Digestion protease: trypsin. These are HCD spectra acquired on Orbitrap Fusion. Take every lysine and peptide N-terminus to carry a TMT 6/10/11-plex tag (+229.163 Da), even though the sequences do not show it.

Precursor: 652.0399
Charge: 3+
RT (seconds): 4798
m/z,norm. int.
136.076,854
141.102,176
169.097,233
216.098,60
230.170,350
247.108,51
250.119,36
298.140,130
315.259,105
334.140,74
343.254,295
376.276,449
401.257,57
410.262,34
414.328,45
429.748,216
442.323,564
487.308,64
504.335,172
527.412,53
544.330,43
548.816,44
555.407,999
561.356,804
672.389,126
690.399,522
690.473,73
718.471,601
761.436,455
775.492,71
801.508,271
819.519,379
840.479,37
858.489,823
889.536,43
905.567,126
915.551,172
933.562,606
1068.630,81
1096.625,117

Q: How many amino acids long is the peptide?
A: The peptide is 13 residues long.

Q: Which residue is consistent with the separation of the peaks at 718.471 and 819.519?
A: The step is 101.048; threonine (T) has residue mass 101.048 and matches it.

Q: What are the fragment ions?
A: 136.076 is imm Y, 141.102 is internal-PA-CO, 169.097 is internal-PA, 216.098 is internal-TN, 230.170 is cleaved tag, 298.140 is internal-PAE, 315.259 is a(1), 343.254 is b(1), 376.276 is y(1), 414.328 is a(2), 429.748 is y(6)++, 442.323 is b(2), 487.308 is y(2)-NH3, 504.335 is y(2), 527.412 is a(3), 544.330 is y(3)-NH3, 555.407 is b(3), 561.356 is y(3), 672.389 is y(4)-H2O, 690.399 is y(4), 690.473 is a(4), 718.471 is b(4), 761.436 is y(5), 801.508 is b(5)-H2O, 819.519 is b(5), 840.479 is y(6)-H2O, 858.489 is y(6), 905.567 is a(6), 915.551 is b(6)-H2O, 933.562 is b(6), 1068.630 is a(7), 1096.625 is b(7)

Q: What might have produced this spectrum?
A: IVLYTNYPAEGQK
Certainty: near certain